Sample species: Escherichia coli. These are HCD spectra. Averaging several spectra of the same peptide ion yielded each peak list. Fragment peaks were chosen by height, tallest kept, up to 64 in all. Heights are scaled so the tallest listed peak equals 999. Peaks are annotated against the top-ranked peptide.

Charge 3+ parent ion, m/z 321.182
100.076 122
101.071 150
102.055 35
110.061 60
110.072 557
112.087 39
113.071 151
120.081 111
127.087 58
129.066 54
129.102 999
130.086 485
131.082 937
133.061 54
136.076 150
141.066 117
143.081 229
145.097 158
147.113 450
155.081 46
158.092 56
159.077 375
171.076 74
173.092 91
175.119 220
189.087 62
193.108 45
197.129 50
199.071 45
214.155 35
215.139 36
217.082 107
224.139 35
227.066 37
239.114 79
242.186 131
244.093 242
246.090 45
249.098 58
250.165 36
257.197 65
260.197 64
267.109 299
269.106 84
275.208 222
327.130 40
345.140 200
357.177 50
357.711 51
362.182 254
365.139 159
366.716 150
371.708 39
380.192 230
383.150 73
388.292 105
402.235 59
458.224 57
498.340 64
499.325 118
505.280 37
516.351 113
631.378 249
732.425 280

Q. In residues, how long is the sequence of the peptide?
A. Number of residues: 9.

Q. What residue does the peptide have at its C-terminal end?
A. Lysine, i.e. K.

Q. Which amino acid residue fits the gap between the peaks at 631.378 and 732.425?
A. The gap is 101.047, which matches threonine (T), residue mass 101.048.

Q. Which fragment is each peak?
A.
147.113  y1 +K
275.208  y2 +K
388.292  y3 +L
516.351  y4 +Q
631.378  y5 +D
732.425  y6 +T
366.716  y6^2
402.235  y7^2 +A
159.077  b2 +AS
129.102  y1-18
130.086  y1-17
257.197  y2-18
498.340  y4-18
499.325  y4-17
250.165  y4-17^2
357.711  y6-18^2
141.066  b2-18
131.082  a2
327.130  int(TDQ-18)
345.140  int(TDQ)
357.177  int(DQL)
458.224  int(TDQL)
101.071  Imm-Q

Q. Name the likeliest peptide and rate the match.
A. ASATDQLKK
How sure: 0.99